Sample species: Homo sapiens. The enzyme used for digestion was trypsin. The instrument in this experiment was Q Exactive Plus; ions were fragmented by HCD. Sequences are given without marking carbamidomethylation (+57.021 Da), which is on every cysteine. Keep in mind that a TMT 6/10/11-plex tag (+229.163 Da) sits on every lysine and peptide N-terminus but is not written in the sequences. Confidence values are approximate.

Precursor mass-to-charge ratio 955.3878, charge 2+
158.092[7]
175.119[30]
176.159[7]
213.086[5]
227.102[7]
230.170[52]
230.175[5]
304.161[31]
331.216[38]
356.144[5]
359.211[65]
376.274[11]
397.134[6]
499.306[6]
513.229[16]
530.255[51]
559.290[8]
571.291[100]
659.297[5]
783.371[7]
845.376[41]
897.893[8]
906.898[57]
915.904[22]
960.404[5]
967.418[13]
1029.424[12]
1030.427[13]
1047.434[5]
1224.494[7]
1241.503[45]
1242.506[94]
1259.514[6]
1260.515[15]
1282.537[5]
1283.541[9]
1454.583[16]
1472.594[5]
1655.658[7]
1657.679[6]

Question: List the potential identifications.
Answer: EPDPDS[Phospho]DWEPEER
Conf.: 99%
Runners-up: none in contention

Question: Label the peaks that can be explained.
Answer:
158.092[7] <y1-NH3>
175.119[30] <y1>
176.159[7] <unassigned>
213.086[5] <PD internal>
227.102[7] <EP internal>
230.170[52] <cleaved tag>
230.175[5] <unassigned>
304.161[31] <y2>
331.216[38] <a1>
356.144[5] <EPE internal>
359.211[65] <b1>
376.274[11] <unassigned>
397.134[6] <unassigned>
499.306[6] <unassigned>
513.229[16] <y4-NH3>
530.255[51] <y4>
559.290[8] <unassigned>
571.291[100] <b3>
659.297[5] <y5>
783.371[7] <b5>
845.376[41] <y6>
897.893[8] <unassigned>
906.898[57] <unassigned>
915.904[22] <unassigned>
960.404[5] <y7>
967.418[13] <b7-H3PO4>
1029.424[12] <y8-H3PO4>
1030.427[13] <y8-H3PO4 iso1>
1047.434[5] <unassigned>
1224.494[7] <unassigned>
1241.503[45] <y10-H3PO4>
1242.506[94] <unassigned>
1259.514[6] <unassigned>
1260.515[15] <unassigned>
1282.537[5] <b9-H3PO4>
1283.541[9] <unassigned>
1454.583[16] <unassigned>
1472.594[5] <unassigned>
1655.658[7] <unassigned>
1657.679[6] <unassigned>

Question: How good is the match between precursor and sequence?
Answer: By calculation the m/z is 955.3882, which means an error of -0.4 ppm.